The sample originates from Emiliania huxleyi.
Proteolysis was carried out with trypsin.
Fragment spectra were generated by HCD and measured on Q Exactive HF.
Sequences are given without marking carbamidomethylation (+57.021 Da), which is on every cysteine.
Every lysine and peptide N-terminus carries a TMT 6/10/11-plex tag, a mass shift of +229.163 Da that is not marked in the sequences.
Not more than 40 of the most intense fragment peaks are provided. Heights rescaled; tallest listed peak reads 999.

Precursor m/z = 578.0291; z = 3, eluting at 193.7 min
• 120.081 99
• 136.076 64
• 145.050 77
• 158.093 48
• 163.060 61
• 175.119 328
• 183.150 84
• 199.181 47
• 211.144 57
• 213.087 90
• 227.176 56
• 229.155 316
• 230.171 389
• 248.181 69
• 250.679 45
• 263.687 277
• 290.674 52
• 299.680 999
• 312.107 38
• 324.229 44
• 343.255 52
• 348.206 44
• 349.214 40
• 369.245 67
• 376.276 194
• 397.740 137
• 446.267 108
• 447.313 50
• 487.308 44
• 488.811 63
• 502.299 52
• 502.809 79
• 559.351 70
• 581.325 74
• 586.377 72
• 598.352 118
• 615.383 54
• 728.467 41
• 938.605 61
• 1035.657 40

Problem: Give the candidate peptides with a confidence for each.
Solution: RPDVPPLLLIVDR
Conf.: 99%

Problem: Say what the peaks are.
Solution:
mz,ion
158.093,y1-NH3
175.119,y1
183.150,int. PL-CO
199.181,int. LL-CO
211.144,int. PL
213.087,int. PD
227.176,int. LL
230.171,intact tag
290.674,b3-H2O 2+
299.680,b3 2+
324.229,int. PLL
349.214,b4 2+
397.740,b5 2+
446.267,b6 2+
502.299,y4
502.809,b7 2+
559.351,b8 2+
581.325,b3-NH3
598.352,b3
615.383,y5
728.467,y6
938.605,y8
1035.657,y9

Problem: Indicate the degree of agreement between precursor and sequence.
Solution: Calculation gives m/z 578.0276, hence an error of +2.6 ppm.

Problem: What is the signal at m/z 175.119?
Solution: m/z 175.119 is due to y1, that is, the last residue (R), charge 1+.